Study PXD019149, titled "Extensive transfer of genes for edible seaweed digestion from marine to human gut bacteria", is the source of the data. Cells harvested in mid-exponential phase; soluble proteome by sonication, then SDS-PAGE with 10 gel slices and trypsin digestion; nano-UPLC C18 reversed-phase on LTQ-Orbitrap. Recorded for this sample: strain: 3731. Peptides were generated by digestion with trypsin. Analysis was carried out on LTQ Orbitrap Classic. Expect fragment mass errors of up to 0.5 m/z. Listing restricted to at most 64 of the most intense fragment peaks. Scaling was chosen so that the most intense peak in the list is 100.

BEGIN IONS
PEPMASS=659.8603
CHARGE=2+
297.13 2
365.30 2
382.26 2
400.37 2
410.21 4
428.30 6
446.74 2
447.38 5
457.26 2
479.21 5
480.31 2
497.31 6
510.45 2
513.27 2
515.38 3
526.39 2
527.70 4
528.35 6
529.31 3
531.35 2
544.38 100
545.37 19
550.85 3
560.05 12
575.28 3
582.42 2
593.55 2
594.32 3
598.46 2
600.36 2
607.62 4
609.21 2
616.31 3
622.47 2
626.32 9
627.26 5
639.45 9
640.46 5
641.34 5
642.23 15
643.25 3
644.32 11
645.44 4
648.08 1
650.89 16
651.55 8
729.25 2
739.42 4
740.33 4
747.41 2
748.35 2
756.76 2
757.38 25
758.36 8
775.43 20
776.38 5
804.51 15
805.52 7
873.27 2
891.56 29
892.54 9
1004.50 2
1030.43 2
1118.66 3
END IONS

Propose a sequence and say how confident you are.
SIGGLSFLPGTNR
Chance of being right: 0.99
Competing matches: none found

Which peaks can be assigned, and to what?
y(4) = 447.38, y(5) = 544.38, y(7) = 804.51, y(8) = 891.56, y(10)(2+) = 531.35, y(11) = 1118.66, y(11)(2+) = 560.05, b(5) = 428.30, b(6) = 515.38, b(8) = 775.43, y(5)-H2O = 526.39, y(6)-H2O = 639.45, b(6)-H2O = 497.31, b(7)-H2O = 644.32, b(8)-H2O = 757.38, prec-H2O(2+) = 650.89, y(5) M+1 = 545.37, b(7)-H2O M+1 = 645.44, b(8)-H2O M+1 = 758.36, b(8) M+1 = 776.38, y(7) M+1 = 805.52, y(8) M+1 = 892.54